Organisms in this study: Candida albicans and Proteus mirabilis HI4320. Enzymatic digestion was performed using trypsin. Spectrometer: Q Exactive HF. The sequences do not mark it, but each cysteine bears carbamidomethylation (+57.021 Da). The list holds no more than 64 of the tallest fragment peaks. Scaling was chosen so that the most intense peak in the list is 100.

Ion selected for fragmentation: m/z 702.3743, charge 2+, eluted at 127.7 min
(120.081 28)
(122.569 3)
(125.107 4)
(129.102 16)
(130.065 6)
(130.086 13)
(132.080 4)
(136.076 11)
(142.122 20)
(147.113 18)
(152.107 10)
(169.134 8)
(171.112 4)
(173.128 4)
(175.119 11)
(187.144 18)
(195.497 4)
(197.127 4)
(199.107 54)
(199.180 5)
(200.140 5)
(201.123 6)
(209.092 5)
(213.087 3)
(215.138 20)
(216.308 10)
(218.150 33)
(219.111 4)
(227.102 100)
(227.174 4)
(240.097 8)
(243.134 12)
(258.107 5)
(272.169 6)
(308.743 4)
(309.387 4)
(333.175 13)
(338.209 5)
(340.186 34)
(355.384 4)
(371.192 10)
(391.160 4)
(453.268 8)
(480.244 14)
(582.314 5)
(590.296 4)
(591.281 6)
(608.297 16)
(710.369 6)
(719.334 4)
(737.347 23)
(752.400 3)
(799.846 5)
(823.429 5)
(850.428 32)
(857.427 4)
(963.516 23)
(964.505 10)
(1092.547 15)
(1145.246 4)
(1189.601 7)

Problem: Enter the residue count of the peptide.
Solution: Length: 12 residues.

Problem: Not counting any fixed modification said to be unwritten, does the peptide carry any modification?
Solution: No, none.

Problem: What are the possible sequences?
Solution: LTPEILEQFDAK
Confidence: confident, 99%
Other candidates: n/a

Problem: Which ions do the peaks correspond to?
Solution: int PE (227.102) | int TP (199.107) | int PEI (340.186) | y(2)+ (218.150) | y(7)+ (850.428) | Imm-F (120.081) | y(6)+ (737.347) | y(8)+ (963.516) | b(2)+ (215.138) | y(1)+ (147.113) | a(2)+ (187.144) | y(1)-H2O+ (129.102) | y(5)+ (608.297) | y(9)+ (1092.547) | y(4)+ (480.244) | y(1)-NH3+ (130.086) | y(3)+ (333.175) | int EI (243.134) | int LEQ (371.192) | int EQ-H2O (240.097) | int PEIL (453.268) | y(10)+ (1189.601) | y(5)-NH3+ (591.281) | y(2)-NH3+ (201.123) | int PEILEQ (710.369) | y(2)-H2O+ (200.140) | int PEILE (582.314) | int EQ (258.107) | int PE-H2O (209.092) | int IL-CO (199.180) | y(5)-H2O+ (590.296) | int QFD (391.160) | int IL (227.174) | int TP-CO (171.112) | y(6)-H2O+ (719.334) | b(2)-H2O+ (197.127)

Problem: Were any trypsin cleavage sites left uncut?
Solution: Count: 0.

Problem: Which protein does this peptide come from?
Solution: Protein-tyrosine-phosphatase (PMI3533, B4EWC6, Proteus mirabilis), residues 105 to 116.